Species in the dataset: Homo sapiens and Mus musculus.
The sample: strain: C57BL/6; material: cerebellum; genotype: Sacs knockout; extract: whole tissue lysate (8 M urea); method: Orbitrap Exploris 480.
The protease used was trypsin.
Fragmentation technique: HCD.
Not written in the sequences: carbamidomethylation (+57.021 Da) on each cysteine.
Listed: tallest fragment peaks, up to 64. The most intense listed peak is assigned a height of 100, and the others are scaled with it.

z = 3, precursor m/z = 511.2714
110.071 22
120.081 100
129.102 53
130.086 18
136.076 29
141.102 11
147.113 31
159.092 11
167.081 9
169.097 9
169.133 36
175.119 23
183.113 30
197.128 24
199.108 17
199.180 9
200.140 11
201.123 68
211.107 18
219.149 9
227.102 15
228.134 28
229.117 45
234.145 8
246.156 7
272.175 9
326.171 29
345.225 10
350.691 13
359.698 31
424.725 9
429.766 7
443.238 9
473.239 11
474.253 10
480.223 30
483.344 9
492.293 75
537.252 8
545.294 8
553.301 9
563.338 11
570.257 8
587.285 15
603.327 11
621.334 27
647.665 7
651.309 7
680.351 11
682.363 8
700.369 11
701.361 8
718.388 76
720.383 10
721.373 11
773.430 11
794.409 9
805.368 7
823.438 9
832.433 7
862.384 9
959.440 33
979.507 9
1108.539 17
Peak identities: 120.081 = imm. F; 718.388 = y(6); 492.293 = y(4); 201.123 = int VE-CO; 229.117 = int VE; 169.133 = int PV-CO; 359.698 = y(6)++; 326.171 = int PVE; 228.134 = b(2); 621.334 = y(5); 197.128 = int PV; 175.119 = y(1); 211.107 = b(2)-NH3; 199.108 = int PE-CO; 1108.539 = y(9); 227.102 = int PE; 587.285 = int PVEFN; 350.691 = y(6)-H2O++; 700.369 = b(6); 473.239 = int PVEF; 200.140 = a(2); 603.327 = y(5)-H2O; 345.225 = y(3); 979.507 = y(8); 553.301 = b(5); 701.361 = y(6)-NH3; 832.433 = y(7); 246.156 = y(2)
Ranking:
1. INPVEFNPEFVAR (confidence 90%)
Modifications: none
Theoretical neutral mass: 1530.7831 Da
Precursor mass error: +6.1 ppm
Cleavages seen: 10 of 12
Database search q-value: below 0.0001
Neutral mass: 1530.792 Da
Order not fixed by the main ion series: I1-N2, P3-V4